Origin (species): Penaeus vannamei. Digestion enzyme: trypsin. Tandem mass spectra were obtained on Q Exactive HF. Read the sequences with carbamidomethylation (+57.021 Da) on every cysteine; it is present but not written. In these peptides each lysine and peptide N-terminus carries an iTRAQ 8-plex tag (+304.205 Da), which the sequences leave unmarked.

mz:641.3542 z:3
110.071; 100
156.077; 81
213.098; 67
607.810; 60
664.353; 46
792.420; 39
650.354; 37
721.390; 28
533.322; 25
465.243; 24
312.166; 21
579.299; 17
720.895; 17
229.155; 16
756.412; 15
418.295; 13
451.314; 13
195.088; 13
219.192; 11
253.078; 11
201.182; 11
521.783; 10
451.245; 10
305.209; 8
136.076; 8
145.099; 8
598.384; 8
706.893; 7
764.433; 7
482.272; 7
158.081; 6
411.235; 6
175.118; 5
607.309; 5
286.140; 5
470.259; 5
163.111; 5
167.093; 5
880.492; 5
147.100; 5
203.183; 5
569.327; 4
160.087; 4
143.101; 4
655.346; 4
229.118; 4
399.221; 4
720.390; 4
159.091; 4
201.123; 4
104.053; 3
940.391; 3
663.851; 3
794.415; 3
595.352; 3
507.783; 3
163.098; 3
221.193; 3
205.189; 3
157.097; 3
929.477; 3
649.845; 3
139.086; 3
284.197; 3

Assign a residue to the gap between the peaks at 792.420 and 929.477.
A gap of 137.057 fits histidine (H), residue mass 137.059.

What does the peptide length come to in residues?
A total of 16 residues.

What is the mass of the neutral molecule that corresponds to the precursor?
The m/z less the proton mass (1.00728), all multiplied by 3, is 1921.041 Da.

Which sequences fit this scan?
IDMGAHLDGLIAVVGH
Confidence: 0.99

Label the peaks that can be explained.
104.053 = imm. M, 110.071 = imm. H, 156.077 = y1, 157.097 = internal VG, 195.088 = y2-H2O, 201.123 = internal LD-CO, 213.098 = y2, 229.118 = internal LD, 284.197 = internal GLI, 286.140 = internal LDG, 305.209 = whole tag, 312.166 = y3, 399.221 = internal LDGL, 411.235 = y4, 418.295 = b1, 465.243 = b6++, 482.272 = y5, 521.783 = b7++, 533.322 = b2, 579.299 = b8++, 595.352 = y6, 607.810 = b9++, 655.346 = b10-H2O++, 720.895 = b11++, 721.390 = b4, 756.412 = b12++, 792.420 = b5, 880.492 = y9, 929.477 = b6

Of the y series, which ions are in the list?
y1, y2, y3, y4, y5, y6 and y9.

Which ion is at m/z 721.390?
m/z 721.390 is labelled b4, which refers to the first 4 residues (IDMG), charge 1+.